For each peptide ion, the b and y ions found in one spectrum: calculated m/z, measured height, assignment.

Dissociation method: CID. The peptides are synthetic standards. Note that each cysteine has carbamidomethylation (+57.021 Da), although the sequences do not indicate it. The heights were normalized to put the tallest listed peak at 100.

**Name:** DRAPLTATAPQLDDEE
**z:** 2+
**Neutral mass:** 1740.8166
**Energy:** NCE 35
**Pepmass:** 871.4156
#Mass Abund assignment
272.1353 1 b2
277.1030 1 y2
343.1725 2 b3
392.1300 1 y3
440.2252 1 b4
507.1569 2 y4
553.3093 9 b5
561.7988 1 b11^2+
618.3408 1 b12^2+
620.2410 4 y5
654.3569 8 b6
675.8542 1 b13^2+
725.3940 18 b7
733.3677 2 b14^2+
748.2996 1 y6
797.8890 8 b15^2+
813.9021 1 y15^2+
826.4418 21 b8
845.3523 93 y7
897.4789 100 b9
916.3894 21 y8
994.5316 1 b10
1017.4371 14 y9
1088.4742 6 y10
1122.5902 7 b11
1189.5219 9 y11
1235.6743 9 b12
1302.6060 1 y12
1350.7012 3 b13
1399.6587 3 y13
1465.7281 2 b14
1470.6958 3 y14
1594.7708 1 b15
//

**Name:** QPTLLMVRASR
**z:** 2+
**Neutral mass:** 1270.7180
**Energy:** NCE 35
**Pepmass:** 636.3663
#Mass Abund assignment
226.1186 8 b2
262.1510 10 y2
327.1663 4 b3
333.1881 26 y3
360.2027 6 y6^2+
416.7447 10 y7^2+
440.2504 22 b4
470.2758 10 b8^2+
473.2867 25 y8^2+
489.2892 24 y4
505.7944 72 b9^2+
523.8106 77 y9^2+
549.3104 100 b10^2+
553.3344 13 b5
572.3370 78 y10^2+
588.3576 47 y5
684.3749 11 b6
719.3981 28 y6
783.4433 9 b7
832.4822 28 y7
939.5444 16 b8
945.5662 14 y8
1010.5815 13 b9
1046.6139 24 y9
1097.6135 54 b10
1143.6666 12 y10
//

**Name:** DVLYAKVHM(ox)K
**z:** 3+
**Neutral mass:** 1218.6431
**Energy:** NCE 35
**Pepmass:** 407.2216
#Mass Abund assignment
147.1128 2 y1
215.1026 13 b2
216.1072 2 y3^2+
265.6414 1 y4^2+
294.1482 1 y2
328.1867 3 b3
329.6889 4 y5^2+
365.2074 5 y6^2+
395.2289 17 b7^2+
431.2071 5 y3
446.7391 22 y7^2+
463.7584 1 b8^2+
491.2500 1 b4
503.2811 100 y8^2+
530.2755 2 y4
537.2761 2 b9^2+
552.8154 2 y9^2+
562.2871 1 b5
658.3705 1 y5
690.3821 1 b6
729.4076 1 y6
789.4505 1 b7
926.5094 1 b8
1005.5550 1 y8
//

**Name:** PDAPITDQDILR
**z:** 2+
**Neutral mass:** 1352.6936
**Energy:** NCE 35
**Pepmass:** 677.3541
#Mass Abund assignment
213.0870 13 b2
284.1241 28 b3
288.2030 5 y2
380.2034 1 y6^2+
381.1768 4 b4
401.2871 11 y3
487.2693 1 y8^2+
494.2609 10 b5
516.3140 6 y4
535.7957 37 y9^2+
571.3142 47 y10^2+
595.3086 5 b6
628.8277 1 y11^2+
644.3726 21 y5
710.3356 12 b7
759.3995 20 y6
838.3941 2 b8
860.4472 50 y7
953.4211 8 b9
973.5313 13 y8
1066.5051 3 b10
1070.5841 100 y9
1141.6212 18 y10
1179.5892 4 b11
1256.6481 6 y11
//

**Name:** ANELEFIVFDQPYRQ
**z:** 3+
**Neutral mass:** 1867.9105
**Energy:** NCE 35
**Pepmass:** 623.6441
#Mass Abund assignment
186.0873 2 b2
282.1505 62 y4^2+
303.1775 16 y2
315.1299 6 b3
346.1797 17 y5^2+
403.6932 9 y6^2+
428.2140 7 b4
466.2408 13 y3
477.2274 41 y7^2+
526.7616 82 y8^2+
557.2566 31 b5
563.2936 100 y4
583.3036 69 y9^2+
656.8379 30 y10^2+
691.3522 21 y5
704.3250 36 b6
721.3591 16 y11^2+
777.9012 17 y12^2+
806.3792 27 y6
817.4091 57 b7
842.4225 24 y13^2+
861.9279 89 b14^2+
899.4440 14 y14^2+
916.4775 36 b8
953.4476 17 y7
1052.5160 4 y8
1063.5459 12 b9
1165.6000 1 y9
1178.5729 2 b10
1306.6313 6 b11
//

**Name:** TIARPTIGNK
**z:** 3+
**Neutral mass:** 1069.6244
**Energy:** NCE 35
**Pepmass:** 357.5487
#Mass Abund assignment
131.0815 1 y2^2+
147.1128 1 y1
215.1390 9 b2
216.1343 1 y4^2+
221.6423 1 b4^2+
261.1557 1 y2
270.1686 1 b5^2+
286.1761 1 b3
315.1845 1 y6^2+
318.1772 1 y3
377.2345 1 b7^2+
393.2350 1 y7^2+
405.7452 1 b8^2+
428.7536 100 y8^2+
431.2613 1 y4
442.2773 1 b4
462.7667 1 b9^2+
485.2956 3 y9^2+
532.3090 1 y5
539.3300 1 b5
629.3617 1 y6
640.3777 1 b6
753.4617 1 b7
810.4832 1 b8
//

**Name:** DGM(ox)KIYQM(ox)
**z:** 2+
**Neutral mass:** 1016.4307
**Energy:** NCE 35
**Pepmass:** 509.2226
#Mass Abund assignment
166.0532 34 y1
173.0557 1 b2
224.5967 1 b4^2+
294.1118 47 y2
320.0911 22 b3
362.6703 1 b6^2+
423.1984 27 y6^2+
426.6996 4 b7^2+
448.1860 28 b4
451.7092 14 y7^2+
457.1751 95 y3
561.2701 69 b5
570.2592 22 y4
698.3542 44 y5
724.3334 77 b6
845.3896 3 y6
852.3920 100 b7
902.4110 1 y7
//

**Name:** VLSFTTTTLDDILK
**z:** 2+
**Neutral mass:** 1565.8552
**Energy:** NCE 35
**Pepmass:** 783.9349
#Mass Abund assignment
260.1969 6 y2
300.1918 9 b3
373.2809 7 y3
409.2369 1 y7^2+
447.2602 4 b4
488.3079 24 y4
510.2846 1 y9^2+
548.3079 11 b5
560.8084 2 y10^2+
603.3348 58 y5
634.3427 3 y11^2+
649.3555 9 b6
716.4189 59 y6
734.4007 6 y13^2+
750.4033 7 b7
817.4666 77 y7
851.4509 5 b8
918.5142 87 y8
964.5350 7 b9
1019.5619 100 y9
1079.5619 11 b10
1120.6096 92 y10
1194.5889 6 b11
1267.6780 27 y11
1307.6730 7 b12
1354.7101 84 y12
1420.7570 6 b13
1467.7941 1 y13
//

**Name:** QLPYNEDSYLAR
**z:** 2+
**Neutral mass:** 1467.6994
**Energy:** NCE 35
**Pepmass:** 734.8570
#Mass Abund assignment
242.1499 4 b2
246.1561 2 y2
339.2027 1 b3
359.2401 3 y3
427.2061 1 y7^2+
484.2276 1 y8^2+
502.2660 1 b4
522.3035 2 y4
565.7593 1 y9^2+
609.3355 4 y5
614.2856 100 y10^2+
670.8277 1 y11^2+
724.3624 4 y6
745.3515 1 b6
853.4050 6 y7
860.3785 1 b7
947.4105 1 b8
967.4479 6 y8
1110.4739 1 b9
1130.5112 2 y9
1223.5579 1 b10
1227.5641 40 y10
1294.5950 1 b11
1340.6481 1 y11
//

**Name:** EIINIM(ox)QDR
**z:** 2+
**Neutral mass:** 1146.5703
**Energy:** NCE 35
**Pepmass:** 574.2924
#Mass Abund assignment
175.1190 2 y1
243.1339 9 b2
283.1236 1 y4^2+
290.1459 6 y2
339.6656 1 y5^2+
356.2180 4 b3
396.6871 15 y6^2+
418.2045 16 y3
453.2291 45 y7^2+
470.2609 4 b4
509.7711 2 y8^2+
565.2399 100 y4
583.3450 3 b5
678.3239 19 y5
730.3804 2 b6
792.3669 52 y6
858.4390 1 b7
905.4509 18 y7
973.4659 1 b8
1018.5350 1 y8
//

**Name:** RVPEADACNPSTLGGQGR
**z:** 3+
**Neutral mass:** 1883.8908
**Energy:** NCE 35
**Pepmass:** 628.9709
#Mass Abund assignment
209.1139 1 y4^2+
232.1404 5 y2
256.1768 3 b2
277.1583 1 b5^2+
294.1666 1 y6^2+
344.6905 3 y7^2+
353.2296 1 b3
360.1990 5 y3
370.1903 8 b7^2+
388.2065 4 y8^2+
417.2205 27 y4
436.7329 28 y9^2+
450.2056 9 b8^2+
474.2419 100 y5
482.2722 5 b4
493.7543 10 y10^2+
507.2271 29 b9^2+
553.3093 4 b5
555.7535 8 b10^2+
573.7697 7 y11^2+
587.3260 24 y6
599.2695 23 b11^2+
609.2882 7 y12^2+
649.7933 14 b12^2+
666.8017 4 y13^2+
668.3362 7 b6
688.3737 32 y7
702.3203 1 y14^2+
706.3354 69 b13^2+
734.8461 40 b14^2+
739.3734 11 b7
763.3568 5 b15^2+
766.8416 1 y15^2+
775.4057 6 y8
815.3679 3 y16^2+
827.3861 21 b16^2+
855.8969 5 b17^2+
864.9021 3 y17^2+
872.4584 30 y9
899.4040 10 b8
986.5014 4 y10
1013.4469 17 b9
1110.4996 1 b10
1146.5320 1 y11
1197.5317 1 b11
1298.5793 1 b12
//